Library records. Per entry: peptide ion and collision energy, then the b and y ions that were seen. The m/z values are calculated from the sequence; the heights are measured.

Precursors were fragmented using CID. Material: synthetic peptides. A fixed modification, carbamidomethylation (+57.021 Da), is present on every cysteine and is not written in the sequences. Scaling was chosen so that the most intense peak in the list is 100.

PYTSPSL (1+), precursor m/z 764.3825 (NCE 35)
219.134 2 [y2]
261.123 22 [b2]
316.187 83 [y3]
362.171 15 [b3]
403.219 39 [y4]
449.203 100 [b4]
504.266 18 [y5]
546.256 15 [b5]
633.288 29 [b6]
667.330 9 [y6]

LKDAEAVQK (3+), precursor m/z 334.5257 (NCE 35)
147.113 5 [y1]
187.624 9 [y3²⁺]
214.629 3 [b4²⁺]
223.142 28 [y4²⁺]
242.186 4 [b2]
275.171 20 [y2]
279.150 59 [b5²⁺]
287.663 4 [y5²⁺]
314.669 71 [b6²⁺]
323.182 6 [y6²⁺]
364.203 7 [b7²⁺]
374.240 66 [y3]
380.695 3 [y7²⁺]
428.250 15 [b4]
444.743 41 [y8²⁺]
445.277 100 [y4]
557.293 17 [b5]
574.320 2 [y5]
628.330 12 [b6]
727.398 1 [b7]

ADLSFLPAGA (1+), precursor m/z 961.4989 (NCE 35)
300.155 1 [b3]
315.166 24 [y4]
428.250 13 [y5]
534.256 8 [b5]
575.319 4 [y6]
647.340 100 [b6]
662.351 3 [y7]
744.393 4 [b7]
775.435 4 [y8]
815.430 23 [b8]
872.451 23 [b9]
890.462 1 [y9]